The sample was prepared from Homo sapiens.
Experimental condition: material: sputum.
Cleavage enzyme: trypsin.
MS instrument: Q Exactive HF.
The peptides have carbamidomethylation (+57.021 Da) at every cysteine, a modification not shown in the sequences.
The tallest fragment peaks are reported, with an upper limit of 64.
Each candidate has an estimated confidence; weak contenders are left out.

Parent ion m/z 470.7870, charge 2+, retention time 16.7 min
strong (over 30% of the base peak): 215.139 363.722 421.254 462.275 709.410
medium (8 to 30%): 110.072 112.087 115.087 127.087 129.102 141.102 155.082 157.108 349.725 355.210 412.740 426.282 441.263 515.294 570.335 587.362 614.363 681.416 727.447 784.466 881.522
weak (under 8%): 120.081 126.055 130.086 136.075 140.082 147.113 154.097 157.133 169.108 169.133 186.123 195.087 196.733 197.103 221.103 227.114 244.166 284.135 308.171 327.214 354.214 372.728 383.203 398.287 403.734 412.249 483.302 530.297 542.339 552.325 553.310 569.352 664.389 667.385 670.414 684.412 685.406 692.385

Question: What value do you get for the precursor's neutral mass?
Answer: Neutral mass = 2 × (m/z − 1.00728) = 939.559 Da.

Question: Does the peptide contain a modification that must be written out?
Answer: No, none.

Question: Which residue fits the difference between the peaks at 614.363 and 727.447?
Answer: The two peaks differ by 113.084; this matches leucine or isoleucine (L/I), residue mass 113.084.

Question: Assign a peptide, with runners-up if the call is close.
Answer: RGLVGSRPV (0.99)

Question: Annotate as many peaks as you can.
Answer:
ion	m/z
p-NH3++	462.275
y2	215.139
b7++	363.722
b7-NH3	709.410
y8	784.466
b6	570.335
y5	515.294
immonium R-NH3	112.087
b4	426.282
b7-NH3++	355.210
y6	614.363
y7	727.447
b2-NH3	197.103
b5	483.302
a4	398.287
y3-NH3	354.214
a6	542.339
b6-H2O	552.325
b3	327.214
b6-NH3	553.310
b8++	412.249
b8-NH3++	403.734

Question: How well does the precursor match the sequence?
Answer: Taking 470.7880 as the calculated m/z, the error equals -2.1 ppm.